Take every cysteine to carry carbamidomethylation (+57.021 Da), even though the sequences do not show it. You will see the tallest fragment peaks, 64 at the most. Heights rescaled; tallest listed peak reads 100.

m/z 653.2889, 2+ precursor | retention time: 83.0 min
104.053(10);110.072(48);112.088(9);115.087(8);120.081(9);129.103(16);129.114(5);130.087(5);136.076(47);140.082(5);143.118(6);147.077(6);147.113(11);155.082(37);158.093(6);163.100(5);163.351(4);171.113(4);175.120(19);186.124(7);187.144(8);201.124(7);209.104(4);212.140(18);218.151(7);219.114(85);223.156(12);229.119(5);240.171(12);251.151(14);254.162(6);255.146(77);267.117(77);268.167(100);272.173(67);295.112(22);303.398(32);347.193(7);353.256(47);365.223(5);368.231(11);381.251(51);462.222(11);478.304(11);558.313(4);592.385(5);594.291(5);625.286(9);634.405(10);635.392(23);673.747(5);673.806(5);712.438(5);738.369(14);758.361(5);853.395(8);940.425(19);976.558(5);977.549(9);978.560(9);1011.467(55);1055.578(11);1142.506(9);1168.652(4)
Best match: YMASDLYDEAK - firm
PTMs: none; Error: +2.9 ppm; Share of listed intensity explained: 28%; Bond coverage: 10 of 10; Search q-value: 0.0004; From protein: MICOS complex subunit (Mic26-27, Q9VEY5); Organism: Drosophila melanogaster; Order not shown by the fragments: none
Marked peaks: {"imm(M)": 104.05, "y1-H2O": 129.10, "y1-NH3": 130.09, "imm(Y)": 136.08, "y1": 147.11, "y2-NH3": 201.12, "y2": 218.15, "a2": 267.12, "b2": 295.11, "y3": 347.19, "y4": 462.22, "y5": 625.29, "y6": 738.37, "y7": 853.40, "y8": 940.43, "y9": 1011.47, "y10": 1142.51}

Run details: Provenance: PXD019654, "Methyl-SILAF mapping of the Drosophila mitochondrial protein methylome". Sample species: Drosophila melanogaster. Cleavage enzyme: trypsin. Fragmentation by HCD.